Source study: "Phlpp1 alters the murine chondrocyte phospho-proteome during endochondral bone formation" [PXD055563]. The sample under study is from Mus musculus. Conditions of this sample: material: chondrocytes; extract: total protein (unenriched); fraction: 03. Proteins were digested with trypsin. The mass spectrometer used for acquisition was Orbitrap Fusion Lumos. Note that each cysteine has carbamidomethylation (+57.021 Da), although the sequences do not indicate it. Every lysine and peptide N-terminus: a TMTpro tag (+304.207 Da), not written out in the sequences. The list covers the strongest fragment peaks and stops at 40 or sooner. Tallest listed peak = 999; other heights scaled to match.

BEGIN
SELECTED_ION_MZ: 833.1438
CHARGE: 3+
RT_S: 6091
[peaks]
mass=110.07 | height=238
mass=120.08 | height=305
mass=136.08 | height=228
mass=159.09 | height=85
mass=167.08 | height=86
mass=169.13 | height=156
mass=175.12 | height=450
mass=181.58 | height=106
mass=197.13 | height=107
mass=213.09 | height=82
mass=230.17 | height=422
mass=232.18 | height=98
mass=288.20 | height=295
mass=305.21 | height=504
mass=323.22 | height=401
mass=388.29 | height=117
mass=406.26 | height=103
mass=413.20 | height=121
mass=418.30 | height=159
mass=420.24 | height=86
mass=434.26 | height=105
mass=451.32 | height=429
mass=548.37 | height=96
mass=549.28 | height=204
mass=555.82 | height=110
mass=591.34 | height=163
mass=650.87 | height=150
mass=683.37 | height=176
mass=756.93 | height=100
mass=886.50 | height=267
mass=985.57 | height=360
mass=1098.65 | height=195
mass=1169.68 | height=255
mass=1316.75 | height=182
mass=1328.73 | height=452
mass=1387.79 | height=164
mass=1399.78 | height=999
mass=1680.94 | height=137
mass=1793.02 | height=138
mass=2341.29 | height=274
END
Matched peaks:
y_1 +R	175.12
y_2 +I	288.20
y_8	886.50
y_9 +V	985.57
y_10 +I	1098.65
y_11 +A	1169.68
y_12 +F	1316.75
y_13 +A	1387.79
b_1 +E	434.26
b_2 +D	549.28
b_4^2+ +KE	555.82
b_5^2+ +A	591.34
b_6 +F	1328.73
b_7 +A	1399.78
b_8^2+ +I	756.93
y_6-NH3	683.37
b_10-H2O	1680.94
a_1	406.26
int VP-CO	169.13
int VP	197.13
int PVSE	413.20
Imm-F	120.08
cleaved tag	305.21
Candidate peptides:
#1 EDKEAFAIVSVPVSEIR (confident, 99%)
Modified residues: only the fixed ones
Formula: C100[13C]14H187N23[15N]4O34
Calculated monoisotopic mass: 2496.4085 Da
Precursor error: +0.4 ppm
Share of listed intensity explained: 65%
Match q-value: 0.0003
Source protein: Inositol 1,4,5-trisphosphate-gated calcium channel ITPR3 (Itpr3, P70227)
Position in protein: 424-440
Residues whose order the peaks leave open: K3-E4, S10-E15